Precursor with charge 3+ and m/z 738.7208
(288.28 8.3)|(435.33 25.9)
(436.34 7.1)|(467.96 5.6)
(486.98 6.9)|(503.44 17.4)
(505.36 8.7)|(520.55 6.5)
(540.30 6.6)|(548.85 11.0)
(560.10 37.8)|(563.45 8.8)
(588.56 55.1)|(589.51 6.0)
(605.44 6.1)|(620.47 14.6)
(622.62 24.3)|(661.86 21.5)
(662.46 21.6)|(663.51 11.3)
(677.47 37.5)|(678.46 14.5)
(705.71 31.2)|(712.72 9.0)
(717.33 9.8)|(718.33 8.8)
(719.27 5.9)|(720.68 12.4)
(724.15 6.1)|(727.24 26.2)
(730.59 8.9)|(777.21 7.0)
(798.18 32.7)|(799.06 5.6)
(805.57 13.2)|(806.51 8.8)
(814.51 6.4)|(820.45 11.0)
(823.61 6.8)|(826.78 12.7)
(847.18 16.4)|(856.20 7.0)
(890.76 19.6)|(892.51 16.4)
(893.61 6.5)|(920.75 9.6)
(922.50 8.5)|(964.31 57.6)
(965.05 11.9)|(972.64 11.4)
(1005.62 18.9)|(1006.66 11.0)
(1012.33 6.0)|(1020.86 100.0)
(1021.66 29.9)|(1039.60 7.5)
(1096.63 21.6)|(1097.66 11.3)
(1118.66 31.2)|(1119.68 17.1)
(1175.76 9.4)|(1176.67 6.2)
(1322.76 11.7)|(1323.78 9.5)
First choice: (+229.16)-LQQ(+0.98)GYNAIGFSQGGQFLR
Certainty: 0.40
Runners-up: (+229.16)-LQ(+0.98)QGYNAIGFSQGGQFLR, 0.40; (+229.16)-LQQGYN(+0.98)AIGFSQGGQFLR, 0.15
Species: Mus musculus; Neutral mass: 2213.141 Da
Peak identities, taking the likeliest candidate:
(288.28 8.3) y(2)|(435.33 25.9) y(3)
(436.34 7.1) y(3) isotope|(467.96 5.6) b(6)²⁺
(486.98 6.9) unassigned|(503.44 17.4) unassigned
(505.36 8.7) unassigned|(520.55 6.5) y(9)²⁺
(540.30 6.6) unassigned|(548.85 11.0) y(10)²⁺
(560.10 37.8) b(8)²⁺|(563.45 8.8) y(4)
(588.56 55.1) b(9)²⁺|(589.51 6.0) unassigned
(605.44 6.1) y(11)²⁺|(620.47 14.6) y(5)
(622.62 24.3) unassigned|(661.86 21.5) b(10)²⁺
(662.46 21.6) unassigned|(663.51 11.3) unassigned
(677.47 37.5) y(6)|(678.46 14.5) y(6) isotope
(705.71 31.2) b(11)²⁺|(712.72 9.0) unassigned
(717.33 9.8) unassigned|(718.33 8.8) unassigned
(719.27 5.9) unassigned|(720.68 12.4) unassigned
(724.15 6.1) unassigned|(727.24 26.2) unassigned
(730.59 8.9) unassigned|(777.21 7.0) unassigned
(798.18 32.7) b(13)²⁺|(799.06 5.6) unassigned
(805.57 13.2) y(7)|(806.51 8.8) y(7) isotope
(814.51 6.4) unassigned|(820.45 11.0) b(5)
(823.61 6.8) unassigned|(826.78 12.7) b(14)²⁺
(847.18 16.4) unassigned|(856.20 7.0) unassigned
(890.76 19.6) b(15)²⁺|(892.51 16.4) y(8)
(893.61 6.5) y(8) isotope|(920.75 9.6) unassigned
(922.50 8.5) unassigned|(964.31 57.6) b(16)²⁺
(965.05 11.9) unassigned|(972.64 11.4) unassigned
(1005.62 18.9) b(7)|(1006.66 11.0) b(7) isotope
(1012.33 6.0) unassigned|(1020.86 100.0) b(17)²⁺
(1021.66 29.9) unassigned|(1039.60 7.5) y(9)
(1096.63 21.6) y(10)|(1097.66 11.3) y(10) isotope
(1118.66 31.2) b(8)|(1119.68 17.1) b(8) isotope
(1175.76 9.4) b(9)|(1176.67 6.2) b(9) isotope
(1322.76 11.7) b(10)|(1323.78 9.5) b(10) isotope

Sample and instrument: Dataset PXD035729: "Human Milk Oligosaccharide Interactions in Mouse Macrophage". The sample was obtained from Mus musculus. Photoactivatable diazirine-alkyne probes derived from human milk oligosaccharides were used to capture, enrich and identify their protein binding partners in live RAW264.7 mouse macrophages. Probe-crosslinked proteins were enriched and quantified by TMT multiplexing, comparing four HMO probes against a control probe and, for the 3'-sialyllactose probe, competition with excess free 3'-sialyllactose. Conditions of this sample: strain: RAW 264.7; material: macrophage cells; extract: streptavidin enrichment of probe-crosslinked proteins. Peptides were produced with trypsin as the protease. Peptide fragmentation: CID. Fragments were measured at unit resolution, so match them within 0.5 m/z.